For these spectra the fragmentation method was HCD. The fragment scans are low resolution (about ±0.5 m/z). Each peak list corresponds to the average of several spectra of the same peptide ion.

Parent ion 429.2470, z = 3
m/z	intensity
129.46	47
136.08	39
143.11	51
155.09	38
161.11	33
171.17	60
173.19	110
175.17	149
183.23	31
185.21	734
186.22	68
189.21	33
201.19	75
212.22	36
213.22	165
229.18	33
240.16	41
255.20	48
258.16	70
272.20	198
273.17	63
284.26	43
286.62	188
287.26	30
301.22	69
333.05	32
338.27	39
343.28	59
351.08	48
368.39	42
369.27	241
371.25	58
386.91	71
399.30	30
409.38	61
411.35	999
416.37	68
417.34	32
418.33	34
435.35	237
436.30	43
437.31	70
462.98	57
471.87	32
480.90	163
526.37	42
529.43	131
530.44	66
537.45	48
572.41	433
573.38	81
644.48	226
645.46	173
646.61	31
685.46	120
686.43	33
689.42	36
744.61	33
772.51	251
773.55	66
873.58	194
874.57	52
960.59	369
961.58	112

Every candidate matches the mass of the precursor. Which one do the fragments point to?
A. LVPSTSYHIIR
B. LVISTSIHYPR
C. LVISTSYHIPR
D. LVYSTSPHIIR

Answer: B, LVISTSIHYPR. Number of matched b and y ions: 5 for A, 15 for B, 12 for C and 5 for D.

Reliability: 99%
Fragment ions:
136.08 imm Y
175.17 y1
185.21 a2
213.22 b2
255.20 y2-NH3
272.20 y2
343.28 y5 2+
386.91 y6 2+
418.33 y3-NH3
435.35 y3
436.30 y3 isotope
437.31 y7 2+
480.90 y8 2+
537.45 y9 2+
572.41 y4
573.38 y4 isotope
685.46 y5
686.43 y5 isotope
772.51 y6
773.55 y6 isotope
873.58 y7
874.57 y7 isotope
960.59 y8
961.58 y8 isotope